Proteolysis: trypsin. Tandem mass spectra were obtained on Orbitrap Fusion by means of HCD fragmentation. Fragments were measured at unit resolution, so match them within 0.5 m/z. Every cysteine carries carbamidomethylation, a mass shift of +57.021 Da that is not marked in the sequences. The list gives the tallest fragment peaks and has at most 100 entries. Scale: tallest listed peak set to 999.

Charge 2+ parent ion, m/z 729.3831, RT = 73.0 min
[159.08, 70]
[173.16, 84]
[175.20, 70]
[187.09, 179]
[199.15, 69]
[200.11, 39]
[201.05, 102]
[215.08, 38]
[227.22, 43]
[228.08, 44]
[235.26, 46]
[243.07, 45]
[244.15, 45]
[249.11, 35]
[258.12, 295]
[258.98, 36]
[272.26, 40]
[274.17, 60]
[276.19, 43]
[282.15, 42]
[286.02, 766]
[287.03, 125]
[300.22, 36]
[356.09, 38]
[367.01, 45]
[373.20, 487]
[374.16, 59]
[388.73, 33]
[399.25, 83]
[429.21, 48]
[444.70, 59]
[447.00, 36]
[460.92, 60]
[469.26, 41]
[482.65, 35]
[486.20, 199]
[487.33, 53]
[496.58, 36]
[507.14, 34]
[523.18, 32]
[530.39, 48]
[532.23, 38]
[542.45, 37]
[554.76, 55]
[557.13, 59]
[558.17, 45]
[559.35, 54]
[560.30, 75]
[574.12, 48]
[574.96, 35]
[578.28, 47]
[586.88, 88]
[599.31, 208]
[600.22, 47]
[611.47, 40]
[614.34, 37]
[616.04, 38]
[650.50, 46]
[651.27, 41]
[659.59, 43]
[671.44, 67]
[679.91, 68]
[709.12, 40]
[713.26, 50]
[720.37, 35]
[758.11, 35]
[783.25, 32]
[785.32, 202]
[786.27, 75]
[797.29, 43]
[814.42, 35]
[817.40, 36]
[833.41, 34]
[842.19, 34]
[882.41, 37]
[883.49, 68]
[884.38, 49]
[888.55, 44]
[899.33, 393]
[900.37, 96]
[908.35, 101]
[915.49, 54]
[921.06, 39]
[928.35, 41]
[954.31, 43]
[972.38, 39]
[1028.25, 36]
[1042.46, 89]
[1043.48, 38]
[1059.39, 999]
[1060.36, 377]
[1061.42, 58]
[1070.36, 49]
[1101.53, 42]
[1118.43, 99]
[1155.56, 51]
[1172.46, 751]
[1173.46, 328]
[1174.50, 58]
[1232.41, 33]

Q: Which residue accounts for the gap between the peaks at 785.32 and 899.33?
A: Between the peaks lies a gap of 114.01, matching asparagine (N), for which the residue mass is 114.04.

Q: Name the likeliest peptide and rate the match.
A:
#1 VWICNGEILPTR (99%)

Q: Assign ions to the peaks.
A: [(159.08, "imm(W)"), (258.12, "a2 or y2-H2O"), (276.19, "y2"), (286.02, "b2"), (373.20, "y3"), (374.16, "y3 isotope"), (399.25, "b3"), (486.20, "y4"), (487.33, "y4 isotope"), (586.88, "y10^2"), (599.31, "y5"), (600.22, "y5 isotope"), (713.26, "b6-NH3"), (785.32, "y7"), (786.27, "y7 isotope"), (842.19, "b7-NH3"), (882.41, "y8-NH3"), (899.33, "y8"), (900.37, "y8 isotope"), (954.31, "b8-H2O"), (972.38, "b8"), (1042.46, "y9-NH3"), (1043.48, "y9-NH3 isotope"), (1059.39, "y9"), (1060.36, "y9 isotope"), (1172.46, "y10"), (1173.46, "y10 isotope")]

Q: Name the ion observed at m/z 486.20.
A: mz=486.20; ion=y4; description=the last 4 residues (LPTR), charge 1+